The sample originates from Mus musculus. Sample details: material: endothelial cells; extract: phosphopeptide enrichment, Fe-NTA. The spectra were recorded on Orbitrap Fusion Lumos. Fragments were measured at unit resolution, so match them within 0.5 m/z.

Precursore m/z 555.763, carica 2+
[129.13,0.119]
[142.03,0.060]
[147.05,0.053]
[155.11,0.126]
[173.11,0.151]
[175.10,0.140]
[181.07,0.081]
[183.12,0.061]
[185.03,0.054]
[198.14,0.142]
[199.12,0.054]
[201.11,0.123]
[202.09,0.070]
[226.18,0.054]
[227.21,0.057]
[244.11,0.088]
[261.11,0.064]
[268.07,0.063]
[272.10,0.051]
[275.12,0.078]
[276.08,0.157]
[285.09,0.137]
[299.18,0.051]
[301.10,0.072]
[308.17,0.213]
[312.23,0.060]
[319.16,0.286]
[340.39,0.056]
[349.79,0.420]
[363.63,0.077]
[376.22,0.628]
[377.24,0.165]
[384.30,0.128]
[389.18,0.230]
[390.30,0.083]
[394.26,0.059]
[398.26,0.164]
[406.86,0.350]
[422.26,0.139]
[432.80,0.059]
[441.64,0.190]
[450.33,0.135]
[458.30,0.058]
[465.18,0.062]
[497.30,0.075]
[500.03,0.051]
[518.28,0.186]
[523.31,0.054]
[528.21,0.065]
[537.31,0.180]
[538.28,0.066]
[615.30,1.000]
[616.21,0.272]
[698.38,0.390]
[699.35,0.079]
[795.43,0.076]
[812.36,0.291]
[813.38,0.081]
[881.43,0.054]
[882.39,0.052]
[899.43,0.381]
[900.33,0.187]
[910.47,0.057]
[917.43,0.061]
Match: ISNT[+79.9663]PELTR, 0.95
Modified residues: phosphorylation on T4
Bond coverage: 6 of 8
From protein: Breast cancer type 1 susceptibility protein homolog (Brca1, P48754)
Location: 1196-1204
Order not fixed by the main ion series: I1-S2, N3-T4
Fragment matches:
| m/z | ion |
|---|---|
| 175.10 | y(1) |
| 276.08 | y(2) |
| 389.18 | y(3) |
| 518.28 | y(4) |
| 615.30 | y(5) |
| 308.17 | y(5)^2 |
| 910.47 | y(7) |
| 201.11 | b(2) |
| 698.38 | y(6)-H3PO4 |
| 349.79 | y(6)-H3PO4^2 |
| 812.36 | y(7)-H3PO4 |
| 406.86 | y(7)-H3PO4^2 |
| 899.43 | y(8)-H3PO4 |
| 450.33 | y(8)-H3PO4^2 |
| 183.12 | b(2)-H2O |
| 398.26 | b(4)-H3PO4 |
| 173.11 | a(2) |
| 390.30 | y(3) iso1 |
| 616.21 | y(5) iso1 |
| 699.35 | y(6)-H3PO4 iso1 |
| 813.38 | y(7)-H3PO4 iso1 |
| 900.33 | y(8)-H3PO4 iso1 |